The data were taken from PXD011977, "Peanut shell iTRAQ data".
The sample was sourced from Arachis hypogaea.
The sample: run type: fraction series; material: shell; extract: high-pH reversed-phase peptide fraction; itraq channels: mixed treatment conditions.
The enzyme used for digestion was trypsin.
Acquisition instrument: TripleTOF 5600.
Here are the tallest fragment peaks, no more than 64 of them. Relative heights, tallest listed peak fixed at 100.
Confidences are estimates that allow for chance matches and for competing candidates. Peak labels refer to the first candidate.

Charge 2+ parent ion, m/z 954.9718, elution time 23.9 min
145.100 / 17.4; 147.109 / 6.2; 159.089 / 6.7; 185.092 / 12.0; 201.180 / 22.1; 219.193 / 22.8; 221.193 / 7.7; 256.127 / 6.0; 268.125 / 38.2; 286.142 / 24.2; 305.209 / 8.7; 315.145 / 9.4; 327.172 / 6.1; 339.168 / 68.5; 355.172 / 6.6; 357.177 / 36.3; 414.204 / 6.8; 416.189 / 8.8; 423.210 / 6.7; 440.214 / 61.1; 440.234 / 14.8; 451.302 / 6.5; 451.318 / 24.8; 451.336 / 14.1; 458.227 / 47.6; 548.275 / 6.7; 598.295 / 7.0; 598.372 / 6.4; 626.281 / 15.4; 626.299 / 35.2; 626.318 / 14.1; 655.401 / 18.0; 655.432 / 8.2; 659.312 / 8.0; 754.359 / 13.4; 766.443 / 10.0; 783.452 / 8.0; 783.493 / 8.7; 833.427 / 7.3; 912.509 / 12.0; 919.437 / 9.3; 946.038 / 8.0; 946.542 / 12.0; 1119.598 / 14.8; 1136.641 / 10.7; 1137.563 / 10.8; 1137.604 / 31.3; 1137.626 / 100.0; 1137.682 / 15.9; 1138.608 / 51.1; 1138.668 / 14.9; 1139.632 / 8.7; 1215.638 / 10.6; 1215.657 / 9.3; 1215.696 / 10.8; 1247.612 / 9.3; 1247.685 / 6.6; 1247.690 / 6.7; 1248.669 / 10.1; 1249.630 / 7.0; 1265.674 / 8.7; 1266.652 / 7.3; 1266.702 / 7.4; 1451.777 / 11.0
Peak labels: 185.092 -> b2, 268.125 -> b3-H2O, 286.142 -> b3, 315.145 -> WQ internal, 339.168 -> b4-H2O, 357.177 -> b4, 440.214 -> b5-H2O, 451.318 -> y1, 458.227 -> b5, 626.299 -> b6-H2O, 655.401 -> y3, 754.359 -> b7-H2O, 766.443 -> y4-NH3, 783.452 -> y4, 912.509 -> y5, 1119.598 -> y7-H2O, 1137.626 -> y7, 1247.685 -> y8-H2O, 1248.669 -> y8-NH3, 1265.674 -> y8, 1451.777 -> y9
Best candidate: (ac)-AATATWQPQEQGFK(itraq8)
Confidence: near certain
Also possible: none
Modified residues: acetylation on the N-terminus and an iTRAQ 8-plex tag on K14 | Error: -20.6 ppm | Backbone bonds with an ion: 10 of 13 | Observed mass: 1907.929 Da | Residues the ladder does not order: A1-A2, P8-Q9, G12-F13